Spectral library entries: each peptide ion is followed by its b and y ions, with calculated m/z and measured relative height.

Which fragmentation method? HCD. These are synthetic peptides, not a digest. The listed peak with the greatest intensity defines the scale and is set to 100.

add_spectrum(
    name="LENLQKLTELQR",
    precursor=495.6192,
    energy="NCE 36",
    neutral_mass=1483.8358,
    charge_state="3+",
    mz_array=np.array([175.119, 243.134, 303.178, 357.177, 380.222, 416.262, 444.269, 470.261, 508.298, 545.304, 564.840, 621.862, 646.352, 686.383, 726.414, 759.436, 887.531, 1015.589, 1128.674]),
    intensity_array=np.array([25, 31, 12, 18, 2, 37, 8, 4, 2, 31, 5, 11, 100, 8, 2, 94, 70, 34, 4]),
    assignment=["y(1)", "b(2)", "y(2)", "b(3)", "y(6)++", "y(3)", "y(7)++", "b(4)", "y(8)++", "y(4)", "y(9)++", "y(10)++", "y(5)", "y(11)++", "b(6)", "y(6)", "y(7)", "y(8)", "y(9)"]
)

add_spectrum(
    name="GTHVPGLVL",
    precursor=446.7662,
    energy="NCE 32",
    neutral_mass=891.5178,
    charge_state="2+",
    mz_array=np.array([132.102, 231.170, 296.135, 331.685, 395.204, 492.257, 549.278, 662.362, 761.430]),
    intensity_array=np.array([62, 22, 79, 5, 100, 2, 17, 95, 16]),
    assignment=["y(1)", "y(2)", "b(3)", "b(7)++", "b(4)", "b(5)", "b(6)", "b(7)", "b(8)"]
)

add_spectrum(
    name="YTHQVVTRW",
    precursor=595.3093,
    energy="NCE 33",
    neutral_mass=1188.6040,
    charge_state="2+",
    mz_array=np.array([205.097, 265.118, 361.198, 402.177, 462.246, 463.254, 493.264, 513.778, 530.236, 561.314, 629.304, 660.383, 728.373, 788.441, 925.500, 1026.548]),
    intensity_array=np.array([2, 4, 7, 18, 12, 100, 8, 20, 13, 32, 7, 65, 3, 92, 25, 3]),
    assignment=["y(1)", "b(2)", "y(2)", "b(3)", "y(3)", "y(7)++", "b(8)++", "y(8)++", "b(4)", "y(4)", "b(5)", "y(5)", "b(6)", "y(6)", "y(7)", "y(8)"]
)

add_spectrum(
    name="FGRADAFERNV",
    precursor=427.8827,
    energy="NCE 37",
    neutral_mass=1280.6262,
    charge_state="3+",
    mz_array=np.array([118.086, 205.097, 232.129, 274.135, 361.198, 388.230, 432.235, 461.225, 517.273, 525.759, 547.262, 567.786, 582.781, 618.299, 664.341, 735.378, 765.368, 921.442]),
    intensity_array=np.array([3, 6, 4, 5, 12, 26, 6, 14, 65, 7, 100, 36, 6, 40, 21, 8, 4, 6]),
    assignment=["y(1)", "b(2)", "y(2)", "b(5)++", "b(3)", "y(3)", "b(4)", "y(8)++", "y(4)", "b(9)++", "b(5)", "y(10)++", "b(10)++", "b(6)", "y(5)", "y(6)", "b(7)", "y(8)"]
)